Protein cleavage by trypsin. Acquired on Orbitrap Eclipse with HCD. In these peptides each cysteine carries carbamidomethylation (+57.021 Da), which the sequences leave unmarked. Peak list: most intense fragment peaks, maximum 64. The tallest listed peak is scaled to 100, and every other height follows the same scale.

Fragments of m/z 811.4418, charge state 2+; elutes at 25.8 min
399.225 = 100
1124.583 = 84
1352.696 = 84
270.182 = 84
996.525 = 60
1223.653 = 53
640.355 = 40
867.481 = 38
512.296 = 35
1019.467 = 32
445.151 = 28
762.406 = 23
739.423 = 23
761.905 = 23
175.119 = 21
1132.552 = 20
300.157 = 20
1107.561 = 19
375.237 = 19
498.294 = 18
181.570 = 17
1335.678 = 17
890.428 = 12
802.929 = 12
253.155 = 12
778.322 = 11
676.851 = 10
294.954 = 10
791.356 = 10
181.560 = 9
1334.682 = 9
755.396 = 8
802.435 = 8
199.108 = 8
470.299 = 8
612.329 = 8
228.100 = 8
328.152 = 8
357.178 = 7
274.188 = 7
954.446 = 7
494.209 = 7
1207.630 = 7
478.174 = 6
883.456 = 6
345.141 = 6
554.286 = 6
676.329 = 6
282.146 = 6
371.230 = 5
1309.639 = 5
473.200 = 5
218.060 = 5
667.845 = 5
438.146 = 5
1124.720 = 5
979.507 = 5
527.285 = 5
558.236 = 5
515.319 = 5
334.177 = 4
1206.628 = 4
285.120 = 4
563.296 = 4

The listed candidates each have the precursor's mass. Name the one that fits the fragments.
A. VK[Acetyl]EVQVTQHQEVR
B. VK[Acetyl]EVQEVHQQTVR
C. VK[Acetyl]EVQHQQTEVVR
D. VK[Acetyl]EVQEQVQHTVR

Candidate D.

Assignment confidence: high, 99%
What each peak is:
| m/z | ion |
|---|---|
| 175.119 | y1 |
| 253.155 | b2-NH3 |
| 270.182 | b2 |
| 274.188 | y2 |
| 282.146 | internal-K[Acetyl]E-H2O |
| 300.157 | internal-K[Acetyl]E |
| 357.178 | internal-EVQ |
| 371.230 | a3 |
| 375.237 | y3 |
| 399.225 | b3 |
| 470.299 | a4 |
| 498.294 | b4 |
| 512.296 | y4 |
| 527.285 | internal-K[Acetyl]EVQ |
| 554.286 | y9-NH3(2+) |
| 612.329 | y10(2+) |
| 640.355 | y5 |
| 667.845 | y11-H2O(2+) |
| 676.851 | y11(2+) |
| 739.423 | y6 |
| 755.396 | b6 |
| 761.905 | y12(2+) |
| 762.406 | y12(2+) isotope |
| 802.435 | precursor-H2O(2+) |
| 802.929 | precursor-NH3(2+) |
| 867.481 | y7 |
| 883.456 | b7 |
| 979.507 | y8-NH3 |
| 996.525 | y8 |
| 1107.561 | y9-NH3 |
| 1124.583 | y9 |
| 1206.628 | y10-NH3 |
| 1223.653 | y10 |
| 1334.682 | y11-H2O |
| 1335.678 | y11-NH3 |
| 1352.696 | y11 |